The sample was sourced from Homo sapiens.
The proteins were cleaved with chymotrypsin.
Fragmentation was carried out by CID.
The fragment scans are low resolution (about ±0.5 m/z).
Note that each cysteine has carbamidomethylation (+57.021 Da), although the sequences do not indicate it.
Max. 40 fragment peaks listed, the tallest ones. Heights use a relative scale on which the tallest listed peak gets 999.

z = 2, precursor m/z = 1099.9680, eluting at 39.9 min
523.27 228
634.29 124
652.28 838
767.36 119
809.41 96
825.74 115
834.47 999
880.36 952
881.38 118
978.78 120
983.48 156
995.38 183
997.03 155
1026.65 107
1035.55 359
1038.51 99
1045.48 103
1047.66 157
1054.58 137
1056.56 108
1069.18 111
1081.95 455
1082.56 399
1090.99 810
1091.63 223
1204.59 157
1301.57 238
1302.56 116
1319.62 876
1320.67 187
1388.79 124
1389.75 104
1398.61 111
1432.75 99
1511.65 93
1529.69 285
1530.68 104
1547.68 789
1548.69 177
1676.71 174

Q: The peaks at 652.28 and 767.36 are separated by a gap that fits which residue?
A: The spacing comes out at 115.08. That corresponds to aspartate (D), residue mass 115.03.

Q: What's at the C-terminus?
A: S, that is, serine.

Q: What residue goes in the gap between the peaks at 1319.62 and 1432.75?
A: With a residue mass of 113.08, leucine or isoleucine (L/I) matches the gap of 113.13.

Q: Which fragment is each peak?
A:
523.27	y4
652.28	y5 +E
767.36	y6 +D
880.36	y7 +I
995.38	y8 +D
1398.61	y11 +NCE
1511.65	y12 +L
834.47	y13²⁺ +R
1035.55	y17²⁺
1204.59	b10
1319.62	b11 +D
1432.75	b12 +I
1547.68	b13 +D
1676.71	b14 +E
997.03	b16²⁺ +CR
1047.66	b17²⁺ +T
634.29	y5-H2O
1026.65	y17-H2O²⁺
1301.57	b11-H2O
1529.69	b13-H2O
1090.99	precursor-H2O²⁺
881.38	y7 M+1
1320.67	b11 M+1
1548.69	b13 M+1

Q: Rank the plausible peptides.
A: ELSSDRLNCEDIDECRTS (prob. 0.99)